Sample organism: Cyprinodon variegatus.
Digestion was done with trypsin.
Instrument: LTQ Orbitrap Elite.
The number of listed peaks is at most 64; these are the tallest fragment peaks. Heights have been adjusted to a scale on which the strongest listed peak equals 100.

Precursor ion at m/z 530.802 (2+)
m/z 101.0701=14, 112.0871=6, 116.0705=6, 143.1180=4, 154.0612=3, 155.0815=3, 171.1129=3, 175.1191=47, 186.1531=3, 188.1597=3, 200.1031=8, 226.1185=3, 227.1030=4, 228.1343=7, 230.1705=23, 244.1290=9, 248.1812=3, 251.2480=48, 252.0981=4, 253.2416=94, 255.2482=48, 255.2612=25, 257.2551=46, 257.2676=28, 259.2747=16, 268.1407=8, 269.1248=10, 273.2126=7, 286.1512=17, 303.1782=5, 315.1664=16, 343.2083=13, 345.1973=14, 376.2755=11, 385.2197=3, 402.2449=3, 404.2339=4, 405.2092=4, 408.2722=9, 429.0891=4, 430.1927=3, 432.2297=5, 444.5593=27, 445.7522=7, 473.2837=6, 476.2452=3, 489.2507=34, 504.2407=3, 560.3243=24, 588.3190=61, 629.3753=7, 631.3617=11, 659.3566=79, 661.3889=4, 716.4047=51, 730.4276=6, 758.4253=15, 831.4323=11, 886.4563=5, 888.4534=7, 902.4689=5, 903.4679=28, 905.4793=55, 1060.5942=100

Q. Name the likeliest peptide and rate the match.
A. (+229.16)-DSGVAVQR - 0.99

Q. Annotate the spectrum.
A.
101.0701,imm Q
112.0871,imm R-NH3
175.1191,y1
226.1185,internal SGV-H2O
228.1343,internal GVA
230.1705,intact tag
244.1290,internal SGV
286.1512,y2-NH3
303.1782,y2
315.1664,internal SGVA
345.1973,b1
385.2197,y3-NH3
402.2449,y3
404.2339,a2
432.2297,b2
473.2837,y4
489.2507,b3
560.3243,a4
588.3190,b4
629.3753,y6
631.3617,a5
659.3566,b5
716.4047,y7
730.4276,a6
758.4253,b6
1060.5942,p